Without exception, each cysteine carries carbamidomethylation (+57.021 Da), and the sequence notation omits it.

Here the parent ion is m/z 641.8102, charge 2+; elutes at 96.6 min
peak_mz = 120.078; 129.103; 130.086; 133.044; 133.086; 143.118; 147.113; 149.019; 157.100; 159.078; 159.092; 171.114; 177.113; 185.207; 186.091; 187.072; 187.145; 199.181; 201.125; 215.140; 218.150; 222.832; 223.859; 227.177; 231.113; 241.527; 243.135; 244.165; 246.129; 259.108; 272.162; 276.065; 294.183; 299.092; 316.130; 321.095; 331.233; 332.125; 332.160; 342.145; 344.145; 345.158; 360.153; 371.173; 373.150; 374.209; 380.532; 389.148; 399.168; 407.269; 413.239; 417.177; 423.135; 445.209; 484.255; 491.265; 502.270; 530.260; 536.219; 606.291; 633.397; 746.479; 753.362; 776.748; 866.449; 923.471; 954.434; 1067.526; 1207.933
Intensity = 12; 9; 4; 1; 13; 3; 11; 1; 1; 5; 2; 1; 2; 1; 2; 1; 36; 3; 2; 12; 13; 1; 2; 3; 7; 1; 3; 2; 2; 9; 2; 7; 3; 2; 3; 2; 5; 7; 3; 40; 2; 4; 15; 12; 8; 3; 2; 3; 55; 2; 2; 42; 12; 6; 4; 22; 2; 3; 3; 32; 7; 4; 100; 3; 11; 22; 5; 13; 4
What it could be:
1. [Gln->pyro-Glu]-QFTGLFDCLAK, probability 99%
Mods: cyclisation to pyroglutamate on the N-terminus
Formula: C59H87N13O17S
Monoisotopic mass: 1281.6064 Da
Mass error: -0.4 ppm
Share of listed intensity explained: 71%
Backbone bonds with an ion: 9 of 10
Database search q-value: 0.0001
Protein match: ADP/ATP translocase (PF3D7_1037300, Q8IJ34)
Measured neutral mass: 1281.606 Da
Residues the ladder does not order: Q1-F2
What each peak is:
imm(F)	120.078
y1-H2O	129.103
y1-NH3	130.086
imm(C(cam))	133.044
int GL-CO	143.118
y1	147.113
int TG	159.078
int GL	171.114
y2-NH3	201.125
y2	218.150
a2	231.113
b2	259.108
int TGL	272.162
int DC	276.065
y3	331.233
a3	332.160
b3-H2O	342.145
int CLA	345.158
b3	360.153
int DCL	389.148
b4-H2O	399.168
b4	417.177
int FDC	423.135
y4	491.265
b5	530.260
int LFDC	536.219
y5	606.291
y6	753.362
y7	866.449
y8	923.471

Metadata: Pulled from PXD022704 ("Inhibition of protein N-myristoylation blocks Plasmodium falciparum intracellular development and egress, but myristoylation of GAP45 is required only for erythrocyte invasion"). Taxon: Plasmodium falciparum 3D7. The sample: strain: 3D7; material: schizont-stage parasites (saponin-lysed infected erythrocytes); treatment: vehicle (DMSO); time: 11 hours labelling, 34 to 45 hours post-invasion; medium: RPMI 1640 with Albumax II; extract: YnMyr-labelled proteins, neutravidin enriched. Proteins were subjected to digestion with trypsin. The measurements were made on Q Exactive.